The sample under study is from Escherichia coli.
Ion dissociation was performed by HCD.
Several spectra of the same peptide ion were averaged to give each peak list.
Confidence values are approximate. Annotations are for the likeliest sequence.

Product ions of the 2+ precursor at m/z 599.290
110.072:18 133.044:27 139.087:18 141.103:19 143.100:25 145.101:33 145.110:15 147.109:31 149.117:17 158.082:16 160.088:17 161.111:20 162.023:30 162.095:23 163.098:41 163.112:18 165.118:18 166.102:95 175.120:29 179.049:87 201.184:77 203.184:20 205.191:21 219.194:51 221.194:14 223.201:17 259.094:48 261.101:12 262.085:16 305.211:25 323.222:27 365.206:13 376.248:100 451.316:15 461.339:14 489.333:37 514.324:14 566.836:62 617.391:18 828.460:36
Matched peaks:
  179.049 y1 +C(cam)
  376.248 b1 +(itraq8)-A
  489.333 b2 +L
  617.391 b3 +Q
  262.085 y2-18
  461.339 a2
  133.044 imm(C(cam))
  305.211 cleaved tag
Rank 1: (itraq8)-ALQEN(deam)GTC(cam)
Conf.: 99%
Could also be: none in contention
Mods: an iTRAQ 8-plex tag on the N-terminus, deamidation on N5 and carbamidomethylation on C8; Molecular formula: C41[13C]7H80N13[15N]O19S; Bonds covered: 4 of 7; Taxon: Escherichia coli; Stretches of unproven order: E4-T7